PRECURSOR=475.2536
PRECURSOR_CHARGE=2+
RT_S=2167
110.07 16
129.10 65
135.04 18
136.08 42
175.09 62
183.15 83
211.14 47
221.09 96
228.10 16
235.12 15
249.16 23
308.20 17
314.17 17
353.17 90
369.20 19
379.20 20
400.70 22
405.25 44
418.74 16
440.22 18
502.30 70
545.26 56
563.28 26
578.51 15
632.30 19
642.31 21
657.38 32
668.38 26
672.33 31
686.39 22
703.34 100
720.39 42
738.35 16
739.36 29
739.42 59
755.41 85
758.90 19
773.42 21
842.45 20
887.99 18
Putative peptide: LPPPPPSSSA
Confidence in the match: 95%
Other contenders: none found
Mods: none
Molecular formula: C43H68N10O14
Mass error: +1.1 ppm
Share of listed intensity explained: 40%
Backbone bonds with an ion: 6 of 9
Protein: Protein PRRC2A (PRRC2A, P48634)
Species: Homo sapiens
Precursor neutral mass: 948.493 Da
Residues whose order the peaks leave open: L1-P2, P6-S7, S9-A10
Assignments:
| m/z | ion |
|---|---|
| 183.15 | a2 |
| 211.14 | b2 |
| 308.20 | b3 |
| 379.20 | internal PPPS |
| 405.25 | b4 |
| 502.30 | b5 |
| 545.26 | y6 |
| 563.28 | internal PPPPSS |
| 642.31 | y7 |
| 668.38 | b7-H2O |
| 686.39 | b7 |
| 739.36 | y8 |
| 755.41 | b8-H2O |
| 773.42 | b8 |
| 842.45 | b9-H2O |

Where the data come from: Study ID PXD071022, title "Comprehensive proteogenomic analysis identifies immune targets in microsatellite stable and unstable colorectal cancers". Organism: Homo sapiens. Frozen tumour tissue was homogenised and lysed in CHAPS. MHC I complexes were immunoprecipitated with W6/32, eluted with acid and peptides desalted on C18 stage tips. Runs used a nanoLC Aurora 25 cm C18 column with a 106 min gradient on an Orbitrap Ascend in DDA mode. Conditions of this sample: material: primary tumor tissue (colon); clinical group: colorectal adenocarcinoma; extract: HLA class I peptides (W6/32 immunoprecipitation). Digestion: none; peptides measured without protease treatment. The data come from Orbitrap Ascend.